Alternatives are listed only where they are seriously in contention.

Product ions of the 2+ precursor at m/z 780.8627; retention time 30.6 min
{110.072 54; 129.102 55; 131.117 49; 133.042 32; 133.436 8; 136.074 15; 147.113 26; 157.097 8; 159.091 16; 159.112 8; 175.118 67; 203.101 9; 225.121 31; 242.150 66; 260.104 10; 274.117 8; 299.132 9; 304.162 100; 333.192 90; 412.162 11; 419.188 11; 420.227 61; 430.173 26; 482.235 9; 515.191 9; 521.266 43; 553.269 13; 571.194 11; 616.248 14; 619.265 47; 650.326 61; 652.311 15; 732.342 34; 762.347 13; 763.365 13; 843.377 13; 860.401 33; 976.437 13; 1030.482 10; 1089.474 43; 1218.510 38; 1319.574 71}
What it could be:
1. LQTENDQIAEDER | 0.99
PTMs: none; Chemical formula: C62H101N19O28; Calculated mass: 1559.7063 Da; Mass error: +2.9 ppm; Intensity explained: 44%; Bonds covered: 9 of 12; Source protein: Vacuolar protein sorting-associated protein 11 homolog (DPMN_115148, A0A9D4KLC5); Protein's organism: Dreissena polymorpha; Measured neutral mass: 1559.711 Da
Marked peaks:
* 175.12 = y1
* 225.12 = b2-NH3
* 242.15 = b2
* 304.16 = y2
* 419.19 = y3
* 619.27 = y5
* 732.34 = y6
* 843.38 = y7-NH3
* 860.40 = y7
* 1089.47 = y9
* 1218.51 = y10
* 1319.57 = y11

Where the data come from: Taxon: Dreissena polymorpha. Proteins were digested with trypsin. MS used: Q Exactive HF.